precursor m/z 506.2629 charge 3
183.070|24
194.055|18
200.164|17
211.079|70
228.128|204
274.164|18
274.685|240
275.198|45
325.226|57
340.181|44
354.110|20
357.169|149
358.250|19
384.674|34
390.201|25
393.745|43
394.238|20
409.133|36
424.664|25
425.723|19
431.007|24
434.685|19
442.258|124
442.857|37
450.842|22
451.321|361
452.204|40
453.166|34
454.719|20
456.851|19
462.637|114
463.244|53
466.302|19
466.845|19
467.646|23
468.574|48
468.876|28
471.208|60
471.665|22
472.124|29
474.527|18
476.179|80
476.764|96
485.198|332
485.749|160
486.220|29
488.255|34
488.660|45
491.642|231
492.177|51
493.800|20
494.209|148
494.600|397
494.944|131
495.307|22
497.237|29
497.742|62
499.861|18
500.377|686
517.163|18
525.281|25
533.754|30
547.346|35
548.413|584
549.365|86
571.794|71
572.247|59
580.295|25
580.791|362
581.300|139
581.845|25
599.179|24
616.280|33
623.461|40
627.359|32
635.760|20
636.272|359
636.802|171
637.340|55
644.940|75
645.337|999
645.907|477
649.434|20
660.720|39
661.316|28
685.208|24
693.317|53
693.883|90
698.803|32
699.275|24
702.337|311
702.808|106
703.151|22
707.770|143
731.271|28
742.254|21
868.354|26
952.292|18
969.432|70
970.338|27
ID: LNEC(+57.02)VDHTPK(+304.21) - near certain
Molecular formula: C58[13C]7H106N16[15N]2O21S
Mass error: -0.5 ppm
Intensity explained: 40%
Cleavages seen: 8 of 9
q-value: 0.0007
Protein: Glutathione S-transferase omega-1 (GSTO1, P78417)
Location: 189-198
Stretches of unproven order: C4-V5
Marked peaks: 645.337 -> y8²⁺ | 580.791 -> y7²⁺ | 451.321 -> y1 | 485.198 -> b8²⁺ | 702.337 -> y9²⁺ | 274.685 -> y2²⁺ | 228.128 -> b2 | 636.802 -> y8-NH3²⁺ | 357.169 -> b3 | 581.300 -> y7²⁺ M+1 | 442.258 -> y5-H2O²⁺ | 571.794 -> y7-H2O²⁺ | 969.432 -> b8 | 325.226 -> y3²⁺ | 693.317 -> y9-H2O²⁺ | 468.574 -> y9³⁺ | 393.745 -> y4²⁺ | 616.280 -> b5 | 533.754 -> b9²⁺ | 868.354 -> b7 | 649.434 -> y3 | 434.685 -> b7²⁺

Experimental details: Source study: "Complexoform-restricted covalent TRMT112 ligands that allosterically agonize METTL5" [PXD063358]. organism=Homo sapiens. Recorded for this sample: strain: Ramos; material: cells; extract: streptavidin enrichment of probe-labelled proteins (protein-directed ABPP); method: TMT multiplex, MS3, Orbitrap; multiplexed conditions: DMSO or competitors FWG-1A, FWG-1B, FWG-2A, FWG-2B (50 µM, 3 h) followed by alkyne probes FWG-3A, FWG-3B, FWG-4A, FWG-4B (10 µM, 1 h); fraction: 03. Protease used: trypsin. The experiment used CID for fragmentation.